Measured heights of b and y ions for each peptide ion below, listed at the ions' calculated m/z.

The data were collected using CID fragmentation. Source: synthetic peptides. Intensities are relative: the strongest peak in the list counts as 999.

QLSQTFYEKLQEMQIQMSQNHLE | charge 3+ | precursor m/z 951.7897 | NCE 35
329.182 7 b3
364.172 6 y6++
398.203 50 y3
457.241 38 b4
493.722 50 y8++
512.246 151 y4
550.264 54 y9++
558.288 26 b5
563.282 19 b9++
614.293 59 y10++
640.305 129 y5
679.813 46 y11++
683.854 23 b11++
705.357 57 b6
727.337 858 y6
744.334 62 y12++
748.375 89 b12++
808.364 89 y13++
813.895 90 b13++
858.377 710 y7
877.925 254 b14++
928.953 187 y15++
934.467 999 b15++
986.436 615 y8
993.475 98 y16++
997.463 99 b8
1064.016 400 b17++
1099.520 511 y9
1107.532 177 b18++
1125.557 57 b9
1199.064 261 y19++
1227.579 191 y10
1228.583 191 b20++
1238.642 77 b10
1263.094 42 y20++
1297.112 58 b21++
1358.619 134 y11
1363.152 27 y22++
1366.700 71 b11
1487.662 73 y12
1495.743 42 b12
1615.720 12 y13
1626.783 46 b13
1728.804 7 y14
1754.842 15 b14
1856.899 3 y15
1867.926 8 b15

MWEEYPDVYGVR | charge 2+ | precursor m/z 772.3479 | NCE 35
274.187 3 y2
318.127 139 b2
331.209 35 y3
403.214 5 y7++
447.170 92 b3
484.745 6 y8++
494.272 102 y4
549.267 5 y9++
576.212 149 b4
593.341 46 y5
613.788 15 y10++
706.828 72 y11++
708.367 25 y6
739.276 422 b5
805.420 999 y7
836.328 12 b6
951.355 13 b7
968.484 325 y8
1050.424 73 b8
1097.526 206 y9
1213.487 51 b9
1226.569 286 y10
1270.509 4 b10
1369.577 25 b11
1412.648 7 y11

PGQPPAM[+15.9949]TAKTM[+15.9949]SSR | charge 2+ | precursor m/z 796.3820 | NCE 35
283.140 51 b3
349.183 5 y3
380.193 41 b4
496.218 8 y4
548.283 47 b6
597.266 54 y5
606.789 29 y11++
655.316 999 y12++
695.318 4 b7
719.345 31 y13++
725.361 29 y6
747.856 86 y14++
796.366 5 b8
796.398 5 y7
867.403 6 b9
897.446 27 y8
995.498 28 b10
1044.481 19 y9
1115.518 32 y10
1212.571 49 y11
1309.624 137 y12

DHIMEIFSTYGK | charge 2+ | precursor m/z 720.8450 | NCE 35
204.134 8 y2
253.093 388 b2
366.177 447 b3
367.198 99 y3
370.176 1 b6++
408.219 1 y7++
468.245 56 y4
472.740 1 y8++
487.226 4 b8++
497.218 87 b4
538.260 15 y9++
555.277 161 y5
594.802 7 y10++
619.282 5 b10++
626.260 169 b5
647.792 6 b11++
663.332 367 y11++
702.346 337 y6
739.344 144 b6
815.430 215 y7
886.413 136 b7
944.472 336 y8
973.445 48 b8
1074.492 23 b9
1075.513 999 y9
1188.597 592 y10
1237.556 20 b10
1294.577 27 b11

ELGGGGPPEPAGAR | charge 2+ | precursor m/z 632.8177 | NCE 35
243.134 16 b2
246.156 20 y2
300.155 9 b3
303.178 76 y3
349.185 15 y7++
357.177 13 b4
374.215 13 y4
397.711 599 y8++
414.198 28 b5
426.222 62 y9++
454.733 45 y10++
471.220 999 b6
471.267 999 y5
483.244 51 y11++
511.754 327 y12++
568.273 39 b7
568.296 39 y13++
600.310 43 y6
665.325 8 b8
697.363 175 y7
794.368 911 b9
794.416 911 y8
851.437 212 y9
891.421 4 b10
908.458 92 y10
962.458 29 b11
965.480 52 y11
1019.479 8 b12
1022.501 104 y12
1090.516 40 b13
1135.585 1 y13

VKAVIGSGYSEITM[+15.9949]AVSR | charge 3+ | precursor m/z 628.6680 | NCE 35
181.113 2 y3++
216.632 3 y4++
228.171 42 b2
256.184 6 b5++
262.151 280 y2
290.150 23 y5++
299.208 54 b3
328.211 12 b7++
340.673 204 y6++
361.219 198 y3
397.215 149 y7++
398.276 89 b4
432.257 336 y4
438.253 25 b9++
461.737 32 y8++
481.769 41 b10++
505.253 96 y9++
511.360 207 b5
546.290 240 b11++
568.382 59 b6
579.292 444 y5
586.784 70 y10++
602.832 304 b12++
615.295 56 y11++
653.356 109 b13++
655.414 53 b7
658.811 30 y12++
680.340 999 y6
687.322 240 y13++
712.435 79 b8
726.874 77 b14++
743.864 249 y14++
762.392 249 b15++
793.398 340 y15++
793.424 340 y7
811.927 413 b16++
828.917 46 y16++
855.443 129 b17++
875.499 107 b9
892.964 10 y17++
922.466 82 y8
962.531 72 b10
1009.498 93 y9
1091.573 201 b11
1172.562 3 y10
1204.657 105 b12
1229.583 8 y11
1305.705 11 b13
1373.637 1 y13

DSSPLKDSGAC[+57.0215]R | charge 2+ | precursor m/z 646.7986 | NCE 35
203.066 8 b2
290.098 11 b3
333.137 10 y6++
335.150 17 y2
372.182 15 b7++
387.151 20 b4
397.185 73 y7++
406.187 16 y3
444.209 19 b9++
463.208 67 y4
479.727 9 b10++
500.235 55 b5
502.253 987 y9++
545.769 340 y10++
550.240 589 y5
559.743 21 b11++
589.285 999 y11++
628.330 187 b6
665.267 480 y6
743.357 234 b7
793.362 270 y7
830.389 29 b8
887.411 6 b9
906.446 75 y8
958.448 9 b10
1003.499 184 y9
1090.531 11 y10
1118.478 21 b11

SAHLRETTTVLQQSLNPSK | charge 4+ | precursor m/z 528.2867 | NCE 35
159.076 9 b2
166.102 3 y3++
189.112 3 b5+++
205.113 10 b4++
223.124 4 y4++
232.126 9 b6+++
234.145 21 y2
265.808 21 b7+++
279.666 34 y5++
283.164 24 b5++
296.135 14 b3
299.491 25 b8+++
323.182 37 y6++
331.198 87 y3
333.174 39 b9+++
347.685 11 b6++
366.196 16 b10+++
387.211 116 y7++
398.209 48 b7++
403.891 149 b11+++
409.219 63 b4
445.241 181 y4
446.577 592 b12+++
448.733 44 b8++
451.241 94 y8++
489.263 436 b13+++
499.257 143 b9++
507.783 226 y9++
518.274 812 b14+++
548.791 500 b10++
555.969 133 b15+++
557.317 32 y10++
558.325 264 y5
565.320 47 b5
567.976 37 y15+++
593.983 222 b16+++
605.333 623 b11++
605.671 623 y16+++
626.334 276 b17+++
645.357 999 y6
651.357 64 y17+++
655.345 153 b18+++
658.364 47 y12++
669.362 392 b12++
694.363 37 b6
733.392 115 b13++
773.410 240 y14++
773.415 240 y7
776.908 33 b14++
795.411 14 b7
833.450 13 b15++
851.460 9 y15++
890.471 16 b16++
896.458 7 b8
901.474 25 y8
976.532 1 y17++
982.513 3 b18++
997.506 5 b9
1096.575 11 b10
1209.659 2 b11